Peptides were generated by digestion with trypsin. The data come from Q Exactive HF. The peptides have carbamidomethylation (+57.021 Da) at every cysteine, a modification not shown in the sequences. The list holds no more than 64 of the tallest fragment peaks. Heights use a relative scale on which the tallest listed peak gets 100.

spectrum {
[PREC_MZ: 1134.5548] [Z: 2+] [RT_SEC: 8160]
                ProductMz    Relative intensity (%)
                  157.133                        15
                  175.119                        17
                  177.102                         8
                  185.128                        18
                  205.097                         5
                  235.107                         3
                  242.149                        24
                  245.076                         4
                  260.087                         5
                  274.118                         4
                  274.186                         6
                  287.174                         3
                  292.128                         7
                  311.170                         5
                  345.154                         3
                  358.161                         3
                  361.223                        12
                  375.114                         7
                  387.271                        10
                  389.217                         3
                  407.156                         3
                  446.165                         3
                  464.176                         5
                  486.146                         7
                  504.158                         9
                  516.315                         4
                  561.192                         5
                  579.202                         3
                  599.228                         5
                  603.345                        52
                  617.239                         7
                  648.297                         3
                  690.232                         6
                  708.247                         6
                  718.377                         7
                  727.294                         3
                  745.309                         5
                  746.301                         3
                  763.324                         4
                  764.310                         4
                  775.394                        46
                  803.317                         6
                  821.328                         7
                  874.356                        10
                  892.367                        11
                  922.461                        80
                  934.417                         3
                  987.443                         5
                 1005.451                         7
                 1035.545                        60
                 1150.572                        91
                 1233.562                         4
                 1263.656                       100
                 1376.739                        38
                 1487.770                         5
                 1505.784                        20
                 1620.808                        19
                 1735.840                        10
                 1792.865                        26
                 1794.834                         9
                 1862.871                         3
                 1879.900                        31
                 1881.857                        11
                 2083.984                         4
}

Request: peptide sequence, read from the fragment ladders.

The precursor has m/z 1134.5548 and charge 2+, which gives a neutral mass of 2267.095 Da.

y series from the C-terminal end, starting value H2O + H+ (19.018):
y1 175.119: +156.101 = R
y2 274.186: +99.067 = V
y3 387.271: +113.085 = L/I
y4 516.315: +129.044 = E
y5 603.345: +87.030 = S
y6 718.377: +115.032 = D
y7 775.394: +57.017 = G
y8 922.461: +147.067 = F
y9 1035.545: +113.084 = L/I
y10 1150.572: +115.027 = D
y11 1263.656: +113.084 = L/I
y12 1376.739: +113.083 = L/I
y13 1505.784: +129.045 = E
y14 1620.808: +115.024 = D
y15 1735.840: +115.032 = D
y16 1792.865: +57.025 = G
y17 1879.900: +87.035 = S
y19 2083.984: +204.084 = a gap that may be F + G (this step gives no order)
From the last y ion up to MH+: 184.12 = a gap that may be A + L/I (this step gives no order)

b series, read from the N-terminus, beginning at a proton (1.007):
b2 185.128: +184.121 = a gap that may be A + L/I (this step gives no order)
b3 242.149: +57.021 = G
b4 389.217: +147.068 = F
b? 648.297: +259.080 = a gap that may be C(+57.02) + V, or M + Q (this step gives no order)
b? 763.324: +115.027 = D
b? 892.367: +129.043 = E
b? 1005.451: +113.084 = L/I
b? 1233.562: +228.111 = a gap that may be D + L/I, or E + V, or M + P (this step gives no order)

Combined: [184.121 Da]GFSGDDELLDLFGDSELVR. These steps give only the mass of each gap. Mass does not tell L from I, so L stands for either.

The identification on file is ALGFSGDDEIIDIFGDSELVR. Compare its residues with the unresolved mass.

- AL: calculated 184.121, observed 184.121
The whole peptide comes to 2267.096 Da, against 2267.095 measured.

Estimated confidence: very high, 99%
Fragment matches:
a2 157.133
y1 175.119
internal-GF-CO 177.102
b2 185.128
internal-GF 205.097
internal-FS 235.107
b3 242.149
internal-DE 245.076
internal-SGD 260.087
internal-GFS-H2O 274.118
y2 274.186
internal-GFS 292.128
internal-DEI 358.161
a4 361.223
internal-SGDD 375.114
y3 387.271
b4 389.217
internal-FSGD 407.156
y4 516.315
y5 603.345
b7 648.297
y6 718.377
b8-H2O 745.309
b8 763.324
y7 775.394
b9-H2O 874.356
b9 892.367
y8 922.461
b10-H2O 987.443
b10 1005.451
y9 1035.545
y10 1150.572
b12 1233.562
y11 1263.656
y12 1376.739
y13-H2O 1487.770
y13 1505.784
y14 1620.808
y15 1735.840
y16 1792.865
y17-NH3 1862.871
y17 1879.900
y19 2083.984